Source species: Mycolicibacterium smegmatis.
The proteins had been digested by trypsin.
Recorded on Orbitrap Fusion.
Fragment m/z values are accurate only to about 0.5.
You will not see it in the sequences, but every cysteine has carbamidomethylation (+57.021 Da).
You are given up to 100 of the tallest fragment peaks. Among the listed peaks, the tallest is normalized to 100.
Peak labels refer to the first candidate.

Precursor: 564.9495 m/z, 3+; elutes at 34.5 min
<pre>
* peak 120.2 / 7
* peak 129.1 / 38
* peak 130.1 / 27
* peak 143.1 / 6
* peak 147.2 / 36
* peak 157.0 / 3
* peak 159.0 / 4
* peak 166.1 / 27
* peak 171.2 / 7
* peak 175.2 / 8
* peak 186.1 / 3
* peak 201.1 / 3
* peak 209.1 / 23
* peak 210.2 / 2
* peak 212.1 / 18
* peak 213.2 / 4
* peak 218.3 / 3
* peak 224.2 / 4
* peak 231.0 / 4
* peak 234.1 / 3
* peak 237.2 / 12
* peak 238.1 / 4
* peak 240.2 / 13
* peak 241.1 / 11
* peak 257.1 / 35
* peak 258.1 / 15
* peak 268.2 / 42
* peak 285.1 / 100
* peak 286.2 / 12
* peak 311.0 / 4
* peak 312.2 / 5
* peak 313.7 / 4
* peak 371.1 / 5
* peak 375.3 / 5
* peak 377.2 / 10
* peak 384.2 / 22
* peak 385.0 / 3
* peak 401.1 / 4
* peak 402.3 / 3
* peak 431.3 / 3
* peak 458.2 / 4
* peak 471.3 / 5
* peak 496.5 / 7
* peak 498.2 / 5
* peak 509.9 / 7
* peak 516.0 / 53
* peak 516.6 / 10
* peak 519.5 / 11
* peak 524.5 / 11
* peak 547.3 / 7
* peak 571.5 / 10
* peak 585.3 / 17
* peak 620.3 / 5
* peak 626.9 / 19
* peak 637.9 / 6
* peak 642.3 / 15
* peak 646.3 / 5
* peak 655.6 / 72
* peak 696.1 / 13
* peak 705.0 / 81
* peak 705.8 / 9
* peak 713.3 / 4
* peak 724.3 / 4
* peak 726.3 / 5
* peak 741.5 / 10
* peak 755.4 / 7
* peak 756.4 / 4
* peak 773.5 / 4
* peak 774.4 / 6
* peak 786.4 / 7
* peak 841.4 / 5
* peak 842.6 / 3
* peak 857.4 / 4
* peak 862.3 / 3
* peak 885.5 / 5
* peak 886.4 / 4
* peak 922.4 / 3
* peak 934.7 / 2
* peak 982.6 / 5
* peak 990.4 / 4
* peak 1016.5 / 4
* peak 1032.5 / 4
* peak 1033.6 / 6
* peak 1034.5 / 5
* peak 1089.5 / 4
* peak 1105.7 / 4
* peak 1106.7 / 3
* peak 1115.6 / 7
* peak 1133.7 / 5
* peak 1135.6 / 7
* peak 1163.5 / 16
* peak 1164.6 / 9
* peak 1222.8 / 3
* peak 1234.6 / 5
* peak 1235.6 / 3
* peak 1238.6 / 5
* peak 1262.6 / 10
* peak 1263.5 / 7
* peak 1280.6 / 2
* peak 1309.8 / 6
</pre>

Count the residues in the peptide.
The peptide is 14 residues long.

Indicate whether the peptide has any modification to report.
No, none.

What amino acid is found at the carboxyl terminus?
Lysine, i.e. K.

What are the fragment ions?
147.2: y1
377.2: y3
524.5: y4
519.5: y8^2+
1238.6: y10
1309.8: y11
655.6: y11^2+
705.0: y12^2+
773.5: y13^2+
516.0: y13^3+
285.1: b2
384.2: b3
755.4: b7
585.3: b10^2+
516.6: b13^3+
129.1: y1-H2O
696.1: y12-H2O^2+
257.1: a2

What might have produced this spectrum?
FHVANSVREEFTEK
Estimated probability: 0.99

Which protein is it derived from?
Succinate semialdehyde dehydrogenase (MSMEI_5386, I7G7Z8), residues 295 to 308.